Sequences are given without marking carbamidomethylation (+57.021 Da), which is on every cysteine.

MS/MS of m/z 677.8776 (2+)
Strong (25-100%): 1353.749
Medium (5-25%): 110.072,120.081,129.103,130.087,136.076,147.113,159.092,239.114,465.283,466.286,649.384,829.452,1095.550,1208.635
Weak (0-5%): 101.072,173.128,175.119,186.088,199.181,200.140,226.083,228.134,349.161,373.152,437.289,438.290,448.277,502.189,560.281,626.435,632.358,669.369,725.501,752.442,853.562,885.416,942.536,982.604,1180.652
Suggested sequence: [Gln->pyro-Glu]-QNFEQVRPLLK (99%)
Modifications: cyclisation to pyroglutamate on the N-terminus | Chemical formula: C62H99N17O17 | Intensity explained: 27% | Bonds covered: 8 of 10 | Neutral mass: 1353.741 Da | Residues whose order the peaks leave open: Q1-N2, P8-L9
Ion assignments: {"imm. Q": 101.072, "imm. F": 120.081, "y1-H2O": 129.103, "y1-NH3": 130.087, "y1": 147.113, "b2": 226.083, "b3": 373.152, "b4": 502.189, "y5": 626.435, "precursor-NH3^2": 669.369, "y6": 725.501, "y7": 853.562, "b7": 885.416, "y8": 982.604, "b9": 1095.550, "a10": 1180.652, "b10": 1208.635}

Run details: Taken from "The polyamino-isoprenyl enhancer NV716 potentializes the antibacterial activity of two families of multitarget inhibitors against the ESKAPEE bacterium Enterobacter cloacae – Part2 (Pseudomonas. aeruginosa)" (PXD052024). Species of origin: Pseudomonas aeruginosa BWHPSA046. The sample: strain: PAO1; material: total cell lysate; extract: streptavidin enrichment of desthiobiotin-clicked proteins. The proteins underwent trypsin digestion. The measurements were made on Q Exactive Plus. Processing: isotope clusters collapsed and converted to charge 1; other peaks left as measured.